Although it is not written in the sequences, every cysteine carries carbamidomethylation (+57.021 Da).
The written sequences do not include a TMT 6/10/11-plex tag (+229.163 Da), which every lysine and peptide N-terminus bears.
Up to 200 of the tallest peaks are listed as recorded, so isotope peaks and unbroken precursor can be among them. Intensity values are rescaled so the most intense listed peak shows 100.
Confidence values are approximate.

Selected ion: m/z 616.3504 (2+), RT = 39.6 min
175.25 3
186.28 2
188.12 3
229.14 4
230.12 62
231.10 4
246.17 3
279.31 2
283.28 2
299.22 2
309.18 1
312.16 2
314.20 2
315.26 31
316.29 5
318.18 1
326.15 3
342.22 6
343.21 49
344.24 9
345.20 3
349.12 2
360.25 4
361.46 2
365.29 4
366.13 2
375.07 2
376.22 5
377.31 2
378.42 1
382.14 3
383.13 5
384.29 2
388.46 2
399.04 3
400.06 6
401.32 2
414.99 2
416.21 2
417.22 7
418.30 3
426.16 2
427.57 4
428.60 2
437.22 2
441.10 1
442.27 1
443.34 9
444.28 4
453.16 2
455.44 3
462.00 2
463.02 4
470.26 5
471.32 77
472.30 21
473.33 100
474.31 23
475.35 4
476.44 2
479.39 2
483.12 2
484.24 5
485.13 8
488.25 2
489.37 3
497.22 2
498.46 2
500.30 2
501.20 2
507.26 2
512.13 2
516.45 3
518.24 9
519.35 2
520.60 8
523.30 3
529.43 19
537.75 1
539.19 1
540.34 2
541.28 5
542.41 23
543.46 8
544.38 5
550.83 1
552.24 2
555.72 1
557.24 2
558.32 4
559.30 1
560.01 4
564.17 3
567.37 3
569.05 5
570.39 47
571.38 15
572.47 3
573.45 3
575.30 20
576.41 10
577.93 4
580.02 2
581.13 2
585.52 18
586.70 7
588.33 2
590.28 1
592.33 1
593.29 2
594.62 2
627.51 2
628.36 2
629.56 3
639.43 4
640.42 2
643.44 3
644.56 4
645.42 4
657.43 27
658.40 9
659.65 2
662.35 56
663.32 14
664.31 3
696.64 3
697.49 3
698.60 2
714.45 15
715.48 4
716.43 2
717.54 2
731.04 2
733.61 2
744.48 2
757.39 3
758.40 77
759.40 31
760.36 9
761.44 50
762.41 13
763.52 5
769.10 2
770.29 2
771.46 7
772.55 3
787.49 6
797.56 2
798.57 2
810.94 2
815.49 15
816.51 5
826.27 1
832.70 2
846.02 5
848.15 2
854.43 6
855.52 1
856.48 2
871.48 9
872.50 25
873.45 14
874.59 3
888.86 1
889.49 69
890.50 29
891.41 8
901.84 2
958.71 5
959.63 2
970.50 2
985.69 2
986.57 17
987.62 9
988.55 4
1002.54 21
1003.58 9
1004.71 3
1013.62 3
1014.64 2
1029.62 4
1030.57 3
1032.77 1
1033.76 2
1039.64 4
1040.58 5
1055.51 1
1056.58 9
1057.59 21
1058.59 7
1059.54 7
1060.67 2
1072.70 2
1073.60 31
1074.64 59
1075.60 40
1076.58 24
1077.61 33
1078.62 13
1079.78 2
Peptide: LQVSGTGNAR
Posterior probability: 0.99
Could also be: none in contention
Elemental formula: C48[13C]4H91N16[15N]O17 | Calculated mass: 1230.6883 Da | Error: -1.7 ppm | Bond coverage: 9 of 9 | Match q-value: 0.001 | Measured neutral mass: 1230.686 Da
Fragment matches:
y2: 246.17
y3: 360.25
y4: 417.22
y5: 518.24
y6: 575.30
y7: 662.35
y8: 761.44
y9: 889.49
b1: 343.21
b2: 471.32
b3: 570.39
b4: 657.43
b5: 714.45
b6: 815.49
b7: 872.50
b8: 986.57
b9: 1057.59
y2-NH3: 229.14
y3-H2O: 342.22
y9-H2O: 871.48
b4-H2O: 639.43
b6-H2O: 797.56
b9-H2O: 1039.64
b9-NH3: 1040.58
a1: 315.26
a2: 443.34
a3: 542.41
y4 13C: 418.30
b2 13C: 472.30
y5 13C: 519.35
b3 13C: 571.38
b4 13C: 658.40
y7 13C: 663.32
b5 13C: 715.48
y8 13C: 762.41
b6 13C: 816.51
b7 13C: 873.45
y9 13C: 890.50
b8 13C: 987.62
b9 13C: 1058.59

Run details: Derived from Pelagomonas calceolata. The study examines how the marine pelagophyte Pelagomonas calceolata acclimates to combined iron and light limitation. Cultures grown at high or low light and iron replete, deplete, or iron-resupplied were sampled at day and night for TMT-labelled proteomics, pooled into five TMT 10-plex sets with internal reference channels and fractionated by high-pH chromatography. Sample details: strain: CCMP1756; material: cells; medium: Aquil synthetic seawater; mixed conditions: iron replete, deplete and resupply at high and low light, day and night, plus pooled reference; fraction: 10. Digestion of the proteins employed trypsin. MS instrument: LTQ Orbitrap Velos | fragmentation: CID. The fragment scans are low resolution (about ±0.5 m/z).